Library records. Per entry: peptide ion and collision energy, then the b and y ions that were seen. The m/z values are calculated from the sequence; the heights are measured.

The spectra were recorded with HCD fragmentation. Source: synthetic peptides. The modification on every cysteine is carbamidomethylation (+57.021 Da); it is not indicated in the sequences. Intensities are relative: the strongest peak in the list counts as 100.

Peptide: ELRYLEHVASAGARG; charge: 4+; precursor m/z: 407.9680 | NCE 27
-----
180.603/7 y4²⁺
216.122/3 y5²⁺
232.140/6 y2
303.178/25 y3
360.199/100 y4
431.236/16 y5
471.246/17 b7²⁺
518.268/11 y6
520.780/7 b8²⁺
562.298/4 b4
589.305/7 y7
599.814/8 b10²⁺
804.425/8 b6
941.484/3 b7
-----

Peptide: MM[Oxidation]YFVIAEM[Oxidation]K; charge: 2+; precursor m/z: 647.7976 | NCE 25
-----
147.113/3 y1
279.083/74 b2
294.148/13 y2
423.191/9 y3
442.146/26 b3
494.228/31 y4
508.760/2 y8²⁺
582.277/17 y9²⁺
589.215/12 b4
607.312/38 y5
688.283/13 b5
706.380/33 y6
801.367/7 b6
853.449/37 y7
872.404/2 b7
1001.447/2 b8
1016.512/100 y8
1148.483/1 b9
1163.547/7 y9
-----

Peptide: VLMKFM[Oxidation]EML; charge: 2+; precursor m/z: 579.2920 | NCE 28
-----
132.102/32 y1
213.160/55 b2
263.142/15 y2
344.200/4 b3
448.224/31 b7²⁺
529.758/6 y8²⁺
539.220/4 y4
766.399/11 b6
895.442/100 b7
945.424/88 y7
1026.482/19 b8
1058.508/23 y8
-----

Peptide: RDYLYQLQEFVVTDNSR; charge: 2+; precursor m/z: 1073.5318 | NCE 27
-----
175.119/13 y1
262.151/8 y2
272.135/33 b2
376.194/100 y3
839.405/9 b6
937.474/11 y8
1066.516/11 y9
1080.547/8 b8
1209.590/9 b9
1307.659/7 y11
1356.658/8 b10
1455.727/8 b11
1554.795/8 b12
1770.870/51 b14
1874.928/15 y15
1989.955/6 y16
-----